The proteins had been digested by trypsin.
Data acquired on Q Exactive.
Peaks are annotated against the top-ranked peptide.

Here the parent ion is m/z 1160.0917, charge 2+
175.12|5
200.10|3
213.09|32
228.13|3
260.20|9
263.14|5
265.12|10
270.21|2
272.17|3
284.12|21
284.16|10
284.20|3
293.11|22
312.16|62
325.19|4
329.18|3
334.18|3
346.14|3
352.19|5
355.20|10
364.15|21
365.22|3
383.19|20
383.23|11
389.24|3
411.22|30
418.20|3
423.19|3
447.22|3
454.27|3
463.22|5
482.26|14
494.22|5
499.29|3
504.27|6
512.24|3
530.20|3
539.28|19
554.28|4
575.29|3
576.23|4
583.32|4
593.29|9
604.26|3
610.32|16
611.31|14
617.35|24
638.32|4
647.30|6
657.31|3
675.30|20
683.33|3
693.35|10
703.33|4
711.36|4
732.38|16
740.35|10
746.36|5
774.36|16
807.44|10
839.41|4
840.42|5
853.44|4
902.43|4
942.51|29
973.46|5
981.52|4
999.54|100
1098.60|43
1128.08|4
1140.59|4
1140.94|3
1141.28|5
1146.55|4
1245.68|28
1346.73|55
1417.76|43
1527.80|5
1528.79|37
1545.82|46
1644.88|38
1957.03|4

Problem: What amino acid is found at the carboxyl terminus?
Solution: Lysine, written K.

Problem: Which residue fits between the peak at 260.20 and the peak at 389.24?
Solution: The residue matching the gap of 129.04 is glutamate (E), residue mass 129.04.

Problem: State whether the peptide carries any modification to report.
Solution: No, none.

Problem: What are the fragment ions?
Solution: 260.20 y2 +IK; 389.24 y3 +E; 504.27 y4 +D; 617.35 y5 +L; 732.38 y6 +D; 942.51 y8 +PI; 999.54 y9 +G; 1098.60 y10 +V; 1245.68 y11 +F; 1346.73 y12 +T; 1417.76 y13 +A; 1545.82 y14 +Q; 1644.88 y15 +V; 293.11 b2 +YE; 364.15 b3 +A; 576.23 b5 +PD; 675.30 b6 +V; 774.36 b7 +V; 902.43 b8 +Q; 973.46 b9 +A; 981.52 y9-H2O; 1527.80 y14-H2O; 1528.79 y14-NH3; 346.14 b3-H2O; 265.12 a2; 647.30 a6; 200.10 internal QA; 213.09 internal PD; 228.13 internal VQ; 284.12 internal APD; 312.16 internal PDV; 411.22 internal PDVV; 539.28 internal PDVVQ; 610.32 internal PDVVQA; 683.33 internal PIDLDE

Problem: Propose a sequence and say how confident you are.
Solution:
  YEAPDVVQATFVGPIDLDEIK | near certain, 99%